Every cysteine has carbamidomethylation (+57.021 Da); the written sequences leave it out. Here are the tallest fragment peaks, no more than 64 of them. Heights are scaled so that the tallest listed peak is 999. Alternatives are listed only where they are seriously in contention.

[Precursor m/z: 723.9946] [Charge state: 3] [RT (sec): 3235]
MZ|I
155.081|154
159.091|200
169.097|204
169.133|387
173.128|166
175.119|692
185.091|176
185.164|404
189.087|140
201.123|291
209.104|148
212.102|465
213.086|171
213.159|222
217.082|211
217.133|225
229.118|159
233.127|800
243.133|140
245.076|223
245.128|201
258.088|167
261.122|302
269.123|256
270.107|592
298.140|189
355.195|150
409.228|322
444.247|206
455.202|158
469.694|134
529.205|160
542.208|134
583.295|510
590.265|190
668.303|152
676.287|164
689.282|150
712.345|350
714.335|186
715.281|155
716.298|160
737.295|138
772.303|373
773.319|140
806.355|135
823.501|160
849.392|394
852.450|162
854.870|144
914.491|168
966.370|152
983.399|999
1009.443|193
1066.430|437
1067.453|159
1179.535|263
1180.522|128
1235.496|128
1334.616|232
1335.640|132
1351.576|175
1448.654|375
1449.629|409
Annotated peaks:
* 714.34 = y6
* 1334.62 = y12
* 245.13 = b2 +FP
* 689.28 = b6
* 201.12 = y2-NH3
* 854.87 = y15-NH3(2+)
* 217.13 = a2
Candidates, best first:
#1 FPAEDEFPDLSAHNNHMAK, 0.60
Probably mixed in: SPSPCWGPNPVPYPGDLGCHESSPHR [z=4] - y1 175.12, b2 185.09, y3 409.23, b5 529.21, y5 583.30, b7 772.30, y7 849.39, b9 983.40, y10 1179.54, y12 1351.58

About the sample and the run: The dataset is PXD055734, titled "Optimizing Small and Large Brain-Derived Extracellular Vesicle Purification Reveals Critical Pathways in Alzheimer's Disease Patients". Sampled organism(s): Homo sapiens. Equal vesicle numbers lysed in RIPA, reduced, alkylated and trypsin-digested by FASP, desalted on Evotips; Evosep One C18 15 SPD separation on Q Exactive, data-dependent top 10 HCD, label-free quantification with MaxQuant. Experimental condition: material: brain-derived extracellular vesicles (prefrontal cortex, post-mortem); clinical group: Alzheimer's disease; extract: enriched-large extracellular vesicles; brain dissociation enzyme: collagenase. Protease used: trypsin. Acquisition details: instrument Q Exactive, fragmentation HCD.